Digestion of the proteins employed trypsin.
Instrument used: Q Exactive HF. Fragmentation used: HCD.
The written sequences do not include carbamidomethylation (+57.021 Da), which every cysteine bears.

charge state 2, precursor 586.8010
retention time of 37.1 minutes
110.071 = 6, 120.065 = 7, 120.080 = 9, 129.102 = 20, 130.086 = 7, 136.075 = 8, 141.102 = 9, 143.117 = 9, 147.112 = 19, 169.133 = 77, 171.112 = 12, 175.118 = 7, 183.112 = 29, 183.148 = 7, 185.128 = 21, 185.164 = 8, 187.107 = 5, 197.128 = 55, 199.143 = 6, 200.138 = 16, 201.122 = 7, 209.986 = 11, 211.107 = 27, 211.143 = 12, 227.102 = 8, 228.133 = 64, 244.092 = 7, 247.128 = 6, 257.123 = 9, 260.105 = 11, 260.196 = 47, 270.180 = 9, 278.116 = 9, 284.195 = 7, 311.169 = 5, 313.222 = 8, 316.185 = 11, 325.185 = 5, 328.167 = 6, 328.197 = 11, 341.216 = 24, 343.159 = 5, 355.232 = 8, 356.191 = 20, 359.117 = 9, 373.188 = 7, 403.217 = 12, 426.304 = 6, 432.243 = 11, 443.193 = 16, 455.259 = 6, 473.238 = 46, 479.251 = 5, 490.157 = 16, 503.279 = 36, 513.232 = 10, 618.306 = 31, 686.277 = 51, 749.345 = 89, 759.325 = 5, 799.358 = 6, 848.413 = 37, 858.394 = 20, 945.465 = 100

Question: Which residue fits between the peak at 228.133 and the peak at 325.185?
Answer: The residue matching the gap of 97.052 is proline (P), residue mass 97.053.

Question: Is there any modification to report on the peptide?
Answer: No, there is none to report.

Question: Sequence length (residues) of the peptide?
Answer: It has 11 residues.

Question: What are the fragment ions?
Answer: [(147.112, "y1 +K"), (260.196, "y2 +I"), (432.243, "y4 +GD"), (503.279, "y5 +A"), (618.306, "y6 +D"), (749.345, "y7 +M"), (848.413, "y8 +V"), (945.465, "y9 +P"), (473.238, "y9++"), (228.133, "b2 +IN"), (325.185, "b3 +P"), (129.102, "y1-H2O"), (130.086, "y1-NH3"), (211.107, "b2-NH3"), (200.138, "a2"), (169.133, "internal-PV-CO"), (197.128, "internal-PV"), (244.092, "internal-DAG"), (311.169, "internal-NPV"), (328.167, "internal-PVM"), (359.117, "internal-DAGD"), (443.193, "internal-PVMD")]

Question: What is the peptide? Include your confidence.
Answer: INPVMDAGDIK 0.99

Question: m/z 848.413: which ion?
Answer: That's y8 at m/z 848.413, in other words the last 8 residues (VMDAGDIK), charge 1+.

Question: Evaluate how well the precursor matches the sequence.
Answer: Calculation gives m/z 586.8026, hence an error of -2.8 ppm.

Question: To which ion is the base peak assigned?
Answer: The ion y9 accounts for m/z 945.465: the last 9 residues (PVMDAGDIK), charge 1+.

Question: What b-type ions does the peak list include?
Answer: b2 and b3.